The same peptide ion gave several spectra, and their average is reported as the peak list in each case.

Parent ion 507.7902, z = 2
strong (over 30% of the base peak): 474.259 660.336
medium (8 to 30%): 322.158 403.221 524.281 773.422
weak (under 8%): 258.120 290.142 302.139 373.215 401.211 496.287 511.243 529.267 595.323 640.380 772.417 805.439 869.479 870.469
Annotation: 474.259 (y4); 660.336 (y5); 403.221 (y3); 524.281 (b4-NH3); 773.422 (y6); 322.158 (y5-NH3^2); 595.323 (b5-NH3); 258.120 (int(WA)); 290.142 (y2); 869.479 (y7-NH3)
Possible sequences:
1. QLLWALDR (0.99)
PTMs: none; Formula: C47H75N13O12; Residues whose order the peaks leave open: Q1-L2, D7-R8

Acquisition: The origin of the sample is Zea mays. Fragmentation method: CID.